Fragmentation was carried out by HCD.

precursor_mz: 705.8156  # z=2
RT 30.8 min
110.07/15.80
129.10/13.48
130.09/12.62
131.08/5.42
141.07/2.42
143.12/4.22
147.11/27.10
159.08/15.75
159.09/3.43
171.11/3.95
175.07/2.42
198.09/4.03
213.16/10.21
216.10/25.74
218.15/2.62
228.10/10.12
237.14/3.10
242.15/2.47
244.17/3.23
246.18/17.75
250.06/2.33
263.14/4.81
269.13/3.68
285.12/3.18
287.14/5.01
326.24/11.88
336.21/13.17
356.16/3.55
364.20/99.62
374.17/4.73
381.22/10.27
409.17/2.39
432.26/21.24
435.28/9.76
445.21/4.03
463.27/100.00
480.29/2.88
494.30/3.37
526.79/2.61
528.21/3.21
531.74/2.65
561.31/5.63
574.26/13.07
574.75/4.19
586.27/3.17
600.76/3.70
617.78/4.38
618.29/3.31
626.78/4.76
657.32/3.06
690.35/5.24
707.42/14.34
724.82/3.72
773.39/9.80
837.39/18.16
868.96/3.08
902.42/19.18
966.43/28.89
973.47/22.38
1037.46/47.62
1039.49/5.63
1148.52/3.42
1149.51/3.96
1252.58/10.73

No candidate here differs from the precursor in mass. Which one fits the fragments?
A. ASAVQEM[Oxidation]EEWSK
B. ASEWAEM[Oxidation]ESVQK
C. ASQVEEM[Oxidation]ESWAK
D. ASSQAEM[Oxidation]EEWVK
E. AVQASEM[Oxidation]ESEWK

Candidate D. Matched b and y ions per candidate: 4 for A, 3 for B, 5 for C, 12 for D and 3 for E.

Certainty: 0.99
Fragment ions:
| m/z | ion |
|---|---|
| 129.10 | y1-H2O |
| 130.09 | y1-NH3 |
| 131.08 | a2 |
| 141.07 | b2-H2O |
| 147.11 | y1 |
| 159.08 | b2 |
| 159.09 | immonium W |
| 228.10 | b3-H2O |
| 246.18 | y2 |
| 269.13 | SQA-H2O internal |
| 287.14 | SQA internal |
| 356.16 | b4-H2O |
| 374.17 | b4 |
| 432.26 | y3 |
| 445.21 | b5 |
| 561.31 | y4 |
| 574.26 | y9-H2O++ |
| 574.75 | y9-NH3++ |
| 617.78 | y10-H2O++ |
| 626.78 | y10++ |
| 690.35 | y5 |
| 773.39 | y6-CH4SO |
| 837.39 | y6 |
| 966.43 | y7 |
| 973.47 | y8-CH4SO |
| 1037.46 | y8 |